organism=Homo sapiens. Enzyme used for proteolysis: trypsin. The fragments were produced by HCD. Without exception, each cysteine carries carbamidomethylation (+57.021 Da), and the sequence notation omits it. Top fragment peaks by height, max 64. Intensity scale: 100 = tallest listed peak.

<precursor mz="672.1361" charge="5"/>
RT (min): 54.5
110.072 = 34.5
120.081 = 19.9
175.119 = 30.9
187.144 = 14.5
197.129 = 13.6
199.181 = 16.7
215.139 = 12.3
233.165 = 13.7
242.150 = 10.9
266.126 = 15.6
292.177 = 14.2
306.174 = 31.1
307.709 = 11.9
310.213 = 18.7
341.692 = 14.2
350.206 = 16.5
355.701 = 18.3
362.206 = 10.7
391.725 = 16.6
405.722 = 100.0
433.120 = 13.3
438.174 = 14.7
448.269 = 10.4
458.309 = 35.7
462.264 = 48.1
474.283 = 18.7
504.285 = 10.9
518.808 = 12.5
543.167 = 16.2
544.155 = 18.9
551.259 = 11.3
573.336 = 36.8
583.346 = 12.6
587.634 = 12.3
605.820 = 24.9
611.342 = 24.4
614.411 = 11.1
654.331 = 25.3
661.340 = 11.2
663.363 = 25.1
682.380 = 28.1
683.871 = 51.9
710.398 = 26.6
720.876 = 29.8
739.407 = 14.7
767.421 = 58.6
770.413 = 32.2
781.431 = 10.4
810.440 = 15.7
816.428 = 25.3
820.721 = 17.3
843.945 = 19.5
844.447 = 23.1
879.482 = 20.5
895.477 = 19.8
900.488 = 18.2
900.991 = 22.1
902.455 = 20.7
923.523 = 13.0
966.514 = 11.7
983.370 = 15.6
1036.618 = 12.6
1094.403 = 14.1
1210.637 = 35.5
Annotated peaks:
- 110.072: H immonium
- 120.081: F immonium
- 175.119: y1+
- 242.150: internal QL
- 266.126: internal HQ
- 306.174: b5++
- 341.692: b6++
- 355.701: y6++
- 405.722: b7++
- 433.120: internal SDDD
- 438.174: internal GDHQ
- 458.309: y4+
- 462.264: b8++
- 474.283: b4+
- 518.808: b9++
- 573.336: y5+
- 583.346: a5+
- 587.634: y16+++
- 605.820: y11++
- 611.342: b5+
- 661.340: y12-NH3++
- 682.380: b6+
- 683.871: b12++
- 710.398: y6+
- 781.431: y7+
- 810.440: b7+
- 895.477: y8+
- 923.523: b8+
- 966.514: y9+
- 1210.637: y11+
ID: RLFGHAQLIQSDDDIGDHQPFANAHDVLAR
Estimated probability: 0.99
Calculated monoisotopic mass: 3355.6446 Da
Precursor mass error: -0.2 ppm
Matched intensity: 54%
Neutral mass: 3355.644 Da